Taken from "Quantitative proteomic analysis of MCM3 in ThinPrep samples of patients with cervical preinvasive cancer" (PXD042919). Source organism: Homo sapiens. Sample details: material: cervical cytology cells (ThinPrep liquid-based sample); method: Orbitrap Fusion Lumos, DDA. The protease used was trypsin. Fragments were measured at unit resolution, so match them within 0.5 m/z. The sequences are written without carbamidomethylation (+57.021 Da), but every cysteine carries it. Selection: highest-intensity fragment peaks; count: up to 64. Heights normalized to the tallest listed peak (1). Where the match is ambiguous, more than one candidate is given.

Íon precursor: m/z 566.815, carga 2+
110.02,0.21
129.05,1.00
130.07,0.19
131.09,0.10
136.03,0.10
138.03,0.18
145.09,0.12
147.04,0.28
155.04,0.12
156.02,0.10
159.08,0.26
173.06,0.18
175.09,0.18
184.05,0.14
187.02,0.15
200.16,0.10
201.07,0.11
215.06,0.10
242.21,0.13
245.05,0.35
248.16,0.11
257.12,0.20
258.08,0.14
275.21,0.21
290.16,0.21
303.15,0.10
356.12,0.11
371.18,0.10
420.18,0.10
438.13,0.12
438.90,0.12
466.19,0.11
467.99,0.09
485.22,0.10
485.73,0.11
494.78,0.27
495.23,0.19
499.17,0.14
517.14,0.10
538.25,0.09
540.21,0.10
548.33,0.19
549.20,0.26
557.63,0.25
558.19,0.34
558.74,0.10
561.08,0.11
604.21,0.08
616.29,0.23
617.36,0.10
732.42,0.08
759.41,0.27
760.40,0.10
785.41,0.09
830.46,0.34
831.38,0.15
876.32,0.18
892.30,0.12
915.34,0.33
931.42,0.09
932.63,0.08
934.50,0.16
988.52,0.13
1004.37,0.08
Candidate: GSGTAE(me)VELKK
Assignment confidence: probable
Share of listed intensity explained: 41%; Backbone bonds with an ion: 8 of 10; Protein: Pyruvate kinase PKM (PKM, P14618); Neutral mass: 1131.615 Da
Fragment assignments: [(129.05, "y1-H2O"), (145.09, "b2"), (147.04, "y1"), (184.05, "b3-H2O"), (257.12, "y2-H2O"), (275.21, "y2"), (303.15, "b4"), (356.12, "b5-H2O"), (494.78, "y9(2+)"), (499.17, "b6-H2O"), (517.14, "b6"), (538.25, "y10(2+)"), (558.19, "p-H2O(2+)"), (616.29, "b7 or y5"), (759.41, "y6"), (760.40, "y6 M+1"), (830.46, "y7"), (831.38, "y7 M+1"), (931.42, "y8"), (988.52, "y9")]